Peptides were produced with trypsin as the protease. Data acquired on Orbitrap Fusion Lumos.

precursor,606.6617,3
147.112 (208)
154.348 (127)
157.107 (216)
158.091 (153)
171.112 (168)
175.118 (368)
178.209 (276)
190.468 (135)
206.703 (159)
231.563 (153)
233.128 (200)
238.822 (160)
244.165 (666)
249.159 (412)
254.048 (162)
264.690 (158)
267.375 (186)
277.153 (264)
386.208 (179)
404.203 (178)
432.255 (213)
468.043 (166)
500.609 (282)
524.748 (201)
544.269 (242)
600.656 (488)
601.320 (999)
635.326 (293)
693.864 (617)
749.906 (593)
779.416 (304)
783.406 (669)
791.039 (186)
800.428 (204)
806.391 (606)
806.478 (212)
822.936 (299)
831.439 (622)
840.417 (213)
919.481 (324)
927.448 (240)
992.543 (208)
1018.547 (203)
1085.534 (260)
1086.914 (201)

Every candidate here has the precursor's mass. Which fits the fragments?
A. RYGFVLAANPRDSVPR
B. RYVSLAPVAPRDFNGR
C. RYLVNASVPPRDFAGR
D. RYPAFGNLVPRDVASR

RYPAFGNLVPRDVASR, labeled D. The matched b and y ions number 4 for A, 3 for B, 3 for C and 10 for D.

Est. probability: 0.99
Annotation:
m/z 175.118: y1
m/z 432.255: y4
m/z 800.428: y7
m/z 749.906: y14²⁺
m/z 831.439: y15²⁺
m/z 635.326: b5
m/z 806.391: b7
m/z 919.481: b8
m/z 1018.547: b9
m/z 693.864: b12²⁺
m/z 157.107: y1-H2O
m/z 158.091: y1-NH3
m/z 783.406: y7-NH3
m/z 600.656: p-H2O³⁺
m/z 171.112: internal VA